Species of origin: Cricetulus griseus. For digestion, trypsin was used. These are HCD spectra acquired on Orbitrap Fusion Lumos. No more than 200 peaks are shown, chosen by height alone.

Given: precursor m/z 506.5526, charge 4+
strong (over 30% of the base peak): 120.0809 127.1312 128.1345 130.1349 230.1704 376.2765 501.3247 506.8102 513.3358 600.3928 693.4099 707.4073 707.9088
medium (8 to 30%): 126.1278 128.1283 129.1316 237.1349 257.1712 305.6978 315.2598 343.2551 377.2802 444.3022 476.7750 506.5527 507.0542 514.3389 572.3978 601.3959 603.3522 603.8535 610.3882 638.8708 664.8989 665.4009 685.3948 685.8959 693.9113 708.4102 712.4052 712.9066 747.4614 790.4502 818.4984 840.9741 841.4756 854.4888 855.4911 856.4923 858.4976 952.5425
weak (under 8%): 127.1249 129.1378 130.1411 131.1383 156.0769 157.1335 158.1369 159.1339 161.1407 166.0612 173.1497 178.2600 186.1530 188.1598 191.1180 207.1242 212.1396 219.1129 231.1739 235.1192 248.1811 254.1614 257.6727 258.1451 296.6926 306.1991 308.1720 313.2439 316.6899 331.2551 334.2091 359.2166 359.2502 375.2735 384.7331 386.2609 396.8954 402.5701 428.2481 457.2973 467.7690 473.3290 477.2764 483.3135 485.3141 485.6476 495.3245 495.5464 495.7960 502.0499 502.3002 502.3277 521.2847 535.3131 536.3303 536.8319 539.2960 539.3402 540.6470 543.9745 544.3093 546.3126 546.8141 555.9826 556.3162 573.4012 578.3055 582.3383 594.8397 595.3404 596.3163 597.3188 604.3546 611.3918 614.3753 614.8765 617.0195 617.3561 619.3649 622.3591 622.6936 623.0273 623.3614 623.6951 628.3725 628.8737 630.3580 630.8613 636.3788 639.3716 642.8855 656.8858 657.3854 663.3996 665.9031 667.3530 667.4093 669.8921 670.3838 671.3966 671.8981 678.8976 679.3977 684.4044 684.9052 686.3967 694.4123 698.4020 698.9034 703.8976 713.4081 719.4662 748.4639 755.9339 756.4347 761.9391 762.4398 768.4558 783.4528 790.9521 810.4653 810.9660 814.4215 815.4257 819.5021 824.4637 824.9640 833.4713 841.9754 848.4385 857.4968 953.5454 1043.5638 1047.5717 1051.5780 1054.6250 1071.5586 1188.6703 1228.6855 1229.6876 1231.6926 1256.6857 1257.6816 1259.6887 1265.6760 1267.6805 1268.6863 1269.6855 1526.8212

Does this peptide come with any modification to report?
Yes, it carries a TMT 6/10/11-plex tag on the N-terminus and a TMT 6/10/11-plex tag on K15.

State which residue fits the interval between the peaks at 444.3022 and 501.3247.
For a gap of 57.0225, the match is glycine (G), with residue mass 57.0215.

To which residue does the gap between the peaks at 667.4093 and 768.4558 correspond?
It works out to 101.0465, which fits threonine (T) (residue mass 101.0477).

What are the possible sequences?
{"[TMT6plex]-LTGVFAPRPSTGPHK[TMT6plex]": 0.99}

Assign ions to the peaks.
376.2765 [y1], 707.4073 [b12(2+)], 600.3928 [b4], 230.1704 [intact tag], 513.3358 [y2], 707.9088 [b12(2+) M+1], 501.3247 [b3], 130.1349 [reporter], 127.1312 [reporter], 128.1345 [reporter], 120.0809 [imm(F)], 129.1316 [reporter], 257.1712 [y2(2+)], 747.4614 [b5], 506.5527 [p(4+)], 712.4052 [y11(2+)], 126.1278 [reporter], 603.3522 [y9(2+)], 128.1283 [reporter], 476.7750 [y7(2+)], 572.3978 [a4], 818.4984 [b6], 712.9066 [y11(2+) M+1], 840.9741 [y14(2+)], 343.2551 [b1], 305.6978 [y3(2+)], 638.8708 [y10(2+)], 952.5425 [y7], 603.8535 [y9(2+) M+1], 601.3959 [b4 M+1], 708.4102 [b12(2+) M+2], 841.4756 [y14(2+) M+1], 790.4502 [y13(2+)], 514.3389 [y2 M+1], 444.3022 [b2], 315.2598 [a1], 610.3882 [y3], 377.2802 [y1 M+1], 594.8397 [y9-17(2+)], 748.4639 [b5 M+1], 536.3303 [b8(2+)], 698.4020 [b12-18(2+)], 502.3277 [b3 M+1], 639.3716 [y10(2+) M+1], 477.2764 [y7(2+) M+1], 790.9521 [y13(2+) M+1], 667.4093 [y4], 546.3126 [y8-17(2+)], 670.3838 [b11-17(2+)], 129.1378 [reporter], 536.8319 [b8(2+) M+1], 698.9034 [b12-18(2+) M+1], 596.3163 [int PRPSTG], 257.6727 [y2(2+) M+1], 678.8976 [b11(2+)], 719.4662 [a5], 819.5021 [b6 M+1], 713.4081 [y11(2+) M+2], 953.5454 [y7 M+1], 669.8921 [b11-18(2+)], 628.3725 [b10(2+)], 127.1249 [reporter], 254.1614 [int PR], 231.1739 [intact tag M+1], 334.2091 [y4(2+)], 235.1192 [int PH], 384.7331 [y5(2+)], 679.3977 [b11(2+) M+1], 595.3404 [y9-17(2+) M+1], 502.3002 [p-17(4+)], 755.9339 [b13(2+)], 628.8737 [b10(2+) M+1], 630.3580 [y10-17(2+)], 1054.6250 [b8-17], 502.0499 [p-18(4+)], 573.4012 [a4 M+1], 768.4558 [y5], 428.2481 [y6(2+)], 473.3290 [a3], 402.5701 [y9(3+)], 824.9640 [b14(2+) M+1], 841.9754 [y14(2+) M+2], 191.1180 [int FA-28], 130.1411 [reporter], 207.1242 [int PH-28], 824.4637 [b14(2+)], 762.4398 [y12(2+) M+1], 604.3546 [y9(2+) M+2], 761.9391 [y12(2+)], 483.3135 [b3-18], 258.1451 [int TGV], 756.4347 [b13(2+) M+1], 359.2502 [y1-17], 306.1991 [y3(2+) M+1], 467.7690 [y7-18(2+)], 495.3245 [y2-18], 703.8976 [y11-17(2+)], 131.1383 [reporter], 546.8141 [y8-17(2+) M+1], 597.3188 [int PRPSTG M+1], 619.3649 [b10-18(2+)], 539.2960 [int PRPST], 1188.6703 [y9-17], 630.8613 [y10-17(2+) M+1], 611.3918 [y3 M+1], 219.1129 [int FA]

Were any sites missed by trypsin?
Missed cleavages: none.